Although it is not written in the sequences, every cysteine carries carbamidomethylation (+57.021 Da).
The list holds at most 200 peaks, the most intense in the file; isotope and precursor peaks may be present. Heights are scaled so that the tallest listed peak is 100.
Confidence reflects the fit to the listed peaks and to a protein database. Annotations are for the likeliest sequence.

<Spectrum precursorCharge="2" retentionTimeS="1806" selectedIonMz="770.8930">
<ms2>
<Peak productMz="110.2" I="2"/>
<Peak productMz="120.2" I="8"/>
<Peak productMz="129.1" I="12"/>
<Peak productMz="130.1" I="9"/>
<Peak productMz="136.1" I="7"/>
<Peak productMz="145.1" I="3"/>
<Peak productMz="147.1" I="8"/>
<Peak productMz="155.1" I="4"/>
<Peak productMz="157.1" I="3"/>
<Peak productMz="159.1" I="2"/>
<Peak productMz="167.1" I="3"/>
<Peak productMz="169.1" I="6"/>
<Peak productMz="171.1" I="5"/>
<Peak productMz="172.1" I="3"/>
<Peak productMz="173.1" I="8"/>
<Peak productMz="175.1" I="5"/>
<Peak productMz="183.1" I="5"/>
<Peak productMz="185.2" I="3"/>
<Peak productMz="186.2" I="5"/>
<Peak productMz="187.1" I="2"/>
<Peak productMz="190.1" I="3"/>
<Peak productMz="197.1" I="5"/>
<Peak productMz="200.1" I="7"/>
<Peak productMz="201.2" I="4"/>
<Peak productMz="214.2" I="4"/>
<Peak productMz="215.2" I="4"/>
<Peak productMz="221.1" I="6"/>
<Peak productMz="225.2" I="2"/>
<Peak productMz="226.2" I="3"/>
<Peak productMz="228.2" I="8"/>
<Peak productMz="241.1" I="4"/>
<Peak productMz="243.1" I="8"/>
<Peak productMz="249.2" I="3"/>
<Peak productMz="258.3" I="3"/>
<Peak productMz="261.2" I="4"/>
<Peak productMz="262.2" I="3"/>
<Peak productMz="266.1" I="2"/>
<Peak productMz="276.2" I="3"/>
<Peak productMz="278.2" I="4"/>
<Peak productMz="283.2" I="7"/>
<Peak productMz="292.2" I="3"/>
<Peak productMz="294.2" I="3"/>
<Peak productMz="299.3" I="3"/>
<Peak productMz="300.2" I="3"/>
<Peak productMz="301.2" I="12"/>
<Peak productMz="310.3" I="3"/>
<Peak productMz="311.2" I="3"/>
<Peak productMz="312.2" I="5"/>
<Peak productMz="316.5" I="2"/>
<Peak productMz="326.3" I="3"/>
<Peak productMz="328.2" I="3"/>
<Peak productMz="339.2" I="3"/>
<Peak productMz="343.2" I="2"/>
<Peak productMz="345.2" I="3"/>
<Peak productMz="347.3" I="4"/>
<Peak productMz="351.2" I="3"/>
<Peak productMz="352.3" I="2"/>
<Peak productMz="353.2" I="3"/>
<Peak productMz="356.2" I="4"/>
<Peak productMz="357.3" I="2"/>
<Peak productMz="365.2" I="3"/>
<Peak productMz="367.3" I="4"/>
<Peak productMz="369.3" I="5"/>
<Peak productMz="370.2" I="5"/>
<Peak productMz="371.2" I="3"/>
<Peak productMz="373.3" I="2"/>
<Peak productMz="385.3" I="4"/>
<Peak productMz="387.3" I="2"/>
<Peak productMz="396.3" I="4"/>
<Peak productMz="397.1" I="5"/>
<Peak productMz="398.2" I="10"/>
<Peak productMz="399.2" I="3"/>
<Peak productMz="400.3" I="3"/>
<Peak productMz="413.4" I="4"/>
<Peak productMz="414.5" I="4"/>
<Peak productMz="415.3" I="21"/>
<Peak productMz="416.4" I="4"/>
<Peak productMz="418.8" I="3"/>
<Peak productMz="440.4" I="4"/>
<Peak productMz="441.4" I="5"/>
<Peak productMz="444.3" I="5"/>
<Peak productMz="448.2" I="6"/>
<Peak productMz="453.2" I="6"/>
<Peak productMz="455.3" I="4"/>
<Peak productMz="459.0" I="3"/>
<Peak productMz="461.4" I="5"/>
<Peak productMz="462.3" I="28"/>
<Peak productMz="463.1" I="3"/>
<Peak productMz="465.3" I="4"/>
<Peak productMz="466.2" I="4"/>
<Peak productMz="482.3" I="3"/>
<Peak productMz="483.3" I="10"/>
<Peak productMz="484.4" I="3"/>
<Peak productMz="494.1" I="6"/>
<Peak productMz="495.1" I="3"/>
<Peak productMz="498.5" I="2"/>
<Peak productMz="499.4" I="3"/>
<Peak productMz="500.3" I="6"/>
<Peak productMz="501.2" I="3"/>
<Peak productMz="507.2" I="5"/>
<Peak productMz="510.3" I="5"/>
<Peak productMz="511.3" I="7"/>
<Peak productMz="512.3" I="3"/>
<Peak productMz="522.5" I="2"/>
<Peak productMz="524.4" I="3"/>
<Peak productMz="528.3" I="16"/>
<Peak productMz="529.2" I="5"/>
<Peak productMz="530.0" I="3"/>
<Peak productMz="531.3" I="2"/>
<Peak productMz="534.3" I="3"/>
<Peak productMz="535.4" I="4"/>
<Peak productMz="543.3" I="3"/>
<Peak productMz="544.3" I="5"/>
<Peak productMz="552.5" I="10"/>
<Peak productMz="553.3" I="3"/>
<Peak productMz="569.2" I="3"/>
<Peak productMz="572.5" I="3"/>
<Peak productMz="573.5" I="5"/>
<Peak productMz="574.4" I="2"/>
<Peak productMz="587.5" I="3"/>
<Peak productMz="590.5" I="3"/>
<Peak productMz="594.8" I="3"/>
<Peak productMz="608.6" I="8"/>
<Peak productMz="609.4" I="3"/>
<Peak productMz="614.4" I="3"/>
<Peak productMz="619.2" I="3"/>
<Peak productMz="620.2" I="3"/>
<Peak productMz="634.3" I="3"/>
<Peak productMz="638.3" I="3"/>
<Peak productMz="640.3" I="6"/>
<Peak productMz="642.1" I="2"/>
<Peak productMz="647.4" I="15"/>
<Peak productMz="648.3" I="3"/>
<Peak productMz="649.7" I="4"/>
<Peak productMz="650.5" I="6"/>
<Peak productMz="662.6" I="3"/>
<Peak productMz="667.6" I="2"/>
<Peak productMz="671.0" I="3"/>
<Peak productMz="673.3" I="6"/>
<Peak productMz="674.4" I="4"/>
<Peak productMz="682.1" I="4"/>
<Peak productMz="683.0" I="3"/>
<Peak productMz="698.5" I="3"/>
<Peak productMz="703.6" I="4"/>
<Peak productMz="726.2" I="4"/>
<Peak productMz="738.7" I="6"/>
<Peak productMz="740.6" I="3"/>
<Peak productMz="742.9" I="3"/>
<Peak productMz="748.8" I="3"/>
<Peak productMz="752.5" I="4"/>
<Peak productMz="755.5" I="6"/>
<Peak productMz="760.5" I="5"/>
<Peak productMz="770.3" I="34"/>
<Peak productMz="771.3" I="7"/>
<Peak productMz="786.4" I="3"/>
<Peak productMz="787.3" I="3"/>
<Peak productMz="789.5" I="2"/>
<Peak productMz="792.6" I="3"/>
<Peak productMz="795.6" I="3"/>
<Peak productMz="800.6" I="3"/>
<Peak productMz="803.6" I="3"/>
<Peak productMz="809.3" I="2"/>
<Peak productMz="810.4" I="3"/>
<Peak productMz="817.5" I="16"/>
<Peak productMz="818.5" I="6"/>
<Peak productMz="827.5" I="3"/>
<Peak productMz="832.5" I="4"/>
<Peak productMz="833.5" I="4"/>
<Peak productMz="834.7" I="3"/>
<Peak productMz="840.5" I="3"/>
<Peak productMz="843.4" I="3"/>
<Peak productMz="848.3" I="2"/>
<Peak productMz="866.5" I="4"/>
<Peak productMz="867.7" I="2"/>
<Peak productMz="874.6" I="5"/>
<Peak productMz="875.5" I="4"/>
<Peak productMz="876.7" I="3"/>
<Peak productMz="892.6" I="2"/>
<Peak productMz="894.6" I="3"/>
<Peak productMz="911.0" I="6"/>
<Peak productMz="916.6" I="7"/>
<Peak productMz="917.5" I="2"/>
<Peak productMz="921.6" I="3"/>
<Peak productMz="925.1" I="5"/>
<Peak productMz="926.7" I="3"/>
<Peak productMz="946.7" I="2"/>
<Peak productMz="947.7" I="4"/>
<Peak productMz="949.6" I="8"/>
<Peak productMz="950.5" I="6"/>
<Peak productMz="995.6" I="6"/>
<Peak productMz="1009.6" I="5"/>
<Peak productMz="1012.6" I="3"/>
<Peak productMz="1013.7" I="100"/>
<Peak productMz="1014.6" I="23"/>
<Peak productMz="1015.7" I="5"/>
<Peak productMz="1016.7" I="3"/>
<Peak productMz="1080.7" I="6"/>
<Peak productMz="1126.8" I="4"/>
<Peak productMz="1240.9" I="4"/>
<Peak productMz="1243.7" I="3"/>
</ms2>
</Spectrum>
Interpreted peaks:
147.1: y1 +K
278.2: y2 +M
365.2: y3 +S
462.3: y4 +P
647.4: y6 +GQ
817.5: y8 +GI
916.6: y9 +V
1013.7: y10 +P
173.1: b2 +DG
301.2: b3 +Q
415.3: b4 +N
528.3: b5 +I
129.1: y1-H2O
995.6: y10-H2O
155.1: b2-H2O
283.2: b3-H2O
398.2: b4-NH3
510.3: b5-H2O
511.3: b5-NH3
145.1: a2
500.3: a5
399.2: b4-NH3 isotope
416.4: b4 isotope
463.1: y4 isotope
512.3: b5-NH3 isotope
529.2: b5 isotope
648.3: y6 isotope
818.5: y8 isotope
917.5: y9 isotope
1014.6: y10 isotope
Sequence: DGQNIPVGIGQPSMK, 99%
Mods: none
Elemental formula: C65H109N19O22S
Calculated monoisotopic mass: 1539.7715 Da
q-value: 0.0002
Protein match: Metalloprotease TldD homolog (tldD, P57478)
Neutral mass: 1539.771 Da
Order taken from the database: D1-G2, G8-I9, G10-Q11

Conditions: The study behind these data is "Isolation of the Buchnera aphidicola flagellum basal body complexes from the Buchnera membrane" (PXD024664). The sample was prepared from Buchnera aphidicola str. APS (Acyrthosiphon pisum). Sample conditions: strain: APS (symbiont of Acyrthosiphon pisum); material: Buchnera cells isolated from pea aphids; host: Acyrthosiphon pisum line LSR1, 4th instar. For digestion, trypsin was used. Measured on Orbitrap Fusion. Fragment masses are of low resolution, good to about 0.5 m/z.